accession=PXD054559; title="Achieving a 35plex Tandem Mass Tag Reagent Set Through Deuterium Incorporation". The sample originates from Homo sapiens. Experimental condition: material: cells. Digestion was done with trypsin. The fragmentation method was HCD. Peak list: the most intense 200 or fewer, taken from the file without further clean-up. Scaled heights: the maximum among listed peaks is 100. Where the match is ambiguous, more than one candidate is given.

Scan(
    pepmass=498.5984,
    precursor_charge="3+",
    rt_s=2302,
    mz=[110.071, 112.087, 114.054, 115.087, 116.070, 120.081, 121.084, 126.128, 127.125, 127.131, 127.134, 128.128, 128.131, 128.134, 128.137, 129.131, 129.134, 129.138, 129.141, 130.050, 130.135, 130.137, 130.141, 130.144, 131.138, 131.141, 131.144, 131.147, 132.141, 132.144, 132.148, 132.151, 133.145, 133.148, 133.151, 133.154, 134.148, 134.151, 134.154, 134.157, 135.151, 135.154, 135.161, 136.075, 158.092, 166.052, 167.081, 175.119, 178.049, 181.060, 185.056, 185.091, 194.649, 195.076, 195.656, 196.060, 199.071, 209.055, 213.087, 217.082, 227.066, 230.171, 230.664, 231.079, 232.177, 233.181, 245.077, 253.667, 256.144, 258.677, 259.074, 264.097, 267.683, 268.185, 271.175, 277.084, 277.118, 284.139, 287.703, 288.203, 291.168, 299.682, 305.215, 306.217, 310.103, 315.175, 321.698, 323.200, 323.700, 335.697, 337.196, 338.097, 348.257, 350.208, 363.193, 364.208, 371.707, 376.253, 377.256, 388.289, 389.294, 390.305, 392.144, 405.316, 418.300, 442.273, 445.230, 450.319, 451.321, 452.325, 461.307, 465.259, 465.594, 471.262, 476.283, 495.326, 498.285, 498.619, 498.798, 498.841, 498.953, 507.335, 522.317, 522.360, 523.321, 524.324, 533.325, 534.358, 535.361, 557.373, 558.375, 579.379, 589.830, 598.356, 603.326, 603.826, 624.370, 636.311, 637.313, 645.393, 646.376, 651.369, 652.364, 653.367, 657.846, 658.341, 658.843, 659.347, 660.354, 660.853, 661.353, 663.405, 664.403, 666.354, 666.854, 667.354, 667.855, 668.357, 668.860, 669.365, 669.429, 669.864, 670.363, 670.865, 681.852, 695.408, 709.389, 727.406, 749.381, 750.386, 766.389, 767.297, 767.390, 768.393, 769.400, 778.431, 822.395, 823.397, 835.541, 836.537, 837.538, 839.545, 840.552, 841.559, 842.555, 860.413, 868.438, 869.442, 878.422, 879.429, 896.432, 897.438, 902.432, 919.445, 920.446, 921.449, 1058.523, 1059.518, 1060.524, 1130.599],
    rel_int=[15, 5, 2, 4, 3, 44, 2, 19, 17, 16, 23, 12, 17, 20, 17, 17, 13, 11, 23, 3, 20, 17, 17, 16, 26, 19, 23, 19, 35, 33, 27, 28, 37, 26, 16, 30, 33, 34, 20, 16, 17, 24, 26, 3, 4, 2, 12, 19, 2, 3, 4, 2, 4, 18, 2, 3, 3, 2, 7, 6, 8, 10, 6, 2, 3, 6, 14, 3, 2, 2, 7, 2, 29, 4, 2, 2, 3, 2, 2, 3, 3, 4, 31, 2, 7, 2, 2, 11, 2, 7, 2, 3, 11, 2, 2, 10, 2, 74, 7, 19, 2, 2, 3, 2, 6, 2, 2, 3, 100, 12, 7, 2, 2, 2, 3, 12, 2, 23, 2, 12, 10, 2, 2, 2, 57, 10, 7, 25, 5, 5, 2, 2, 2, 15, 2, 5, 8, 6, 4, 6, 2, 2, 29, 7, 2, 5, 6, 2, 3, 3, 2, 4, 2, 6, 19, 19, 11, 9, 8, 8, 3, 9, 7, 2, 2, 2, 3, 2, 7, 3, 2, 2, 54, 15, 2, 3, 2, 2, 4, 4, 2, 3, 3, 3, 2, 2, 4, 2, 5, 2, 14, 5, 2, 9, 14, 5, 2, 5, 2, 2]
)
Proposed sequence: [TMTpro]-AFEDEM[Oxidation]K[TMTpro]
Confidence: 98%
Modifications: a TMTpro tag on the N-terminus, oxidation on M6 and a TMTpro tag on K7
Formula: C53[13C]14H106N10[15N]4O21S
Theoretical neutral mass: 1492.7729 Da
Explained intensity: 72%
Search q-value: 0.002
From protein: eIF5-mimic protein 1 (BZW2, Q9Y6E2)
Position in protein: 128-134
Measured neutral mass: 1492.773 Da
Order not shown by the fragments: none
Peak labels: y1 = 451.32; b1 = 376.25; b2 = 523.32; b4 = 767.39; imm. F = 120.08; tag reporter = 133.15; tag reporter = 132.14; tag reporter = 134.15; tag reporter = 132.14; tag reporter = 134.15; cleaved tag = 305.22; tag reporter = 133.15; b3 = 652.36; y2-64^2 = 267.68; tag reporter = 132.15; tag reporter = 132.15; tag reporter = 131.14; tag reporter = 133.15; tag reporter = 135.16; y2-64 = 534.36; tag reporter = 135.15; tag reporter = 129.14; tag reporter = 127.13; tag reporter = 131.14; tag reporter = 128.13; tag reporter = 130.14; tag reporter = 134.15; tag reporter = 131.15; tag reporter = 126.13; tag reporter = 131.14; tag reporter = 128.14; tag reporter = 130.14; tag reporter = 128.13; tag reporter = 135.15; tag reporter = 127.13; tag reporter = 130.14; tag reporter = 129.13; tag reporter = 133.15; tag reporter = 134.16; tag reporter = 130.14; tag reporter = 127.13; b4 13C = 768.39; y2 = 598.36; b5 = 896.43; internal-ED = 245.08; tag reporter = 129.13; tag reporter = 128.13; y1 13C = 452.33; a2 = 495.33; a1 = 348.26; tag reporter = 129.14; b2 13C = 524.32; y3^2 = 364.21; a3 = 624.37; internal-ED-18 = 227.07; b1 13C = 377.26; b3 13C = 653.37; b4-18 = 749.38; internal-EM[Oxidation]-18 = 259.07; internal-ED-28 = 217.08; b5-18 = 878.42; y2-64 13C = 535.36; b5 13C = 897.44; y2-64^2 13C = 268.19; a5 = 868.44; y3-64 = 663.41; y2^2 = 299.68; y4-64 = 778.43; y2-17^2 = 291.17; b4-18 13C = 750.39; internal-FE = 277.12; internal-FED = 392.14; y3-18 = 709.39; internal-EM[Oxidation] = 277.08; imm. F 13C = 121.08; a5 13C = 869.44; y3 = 727.41; cleaved tag 13C = 306.22; b5-18 13C = 879.43; b4 13C2 = 769.40; y3-64 13C = 664.40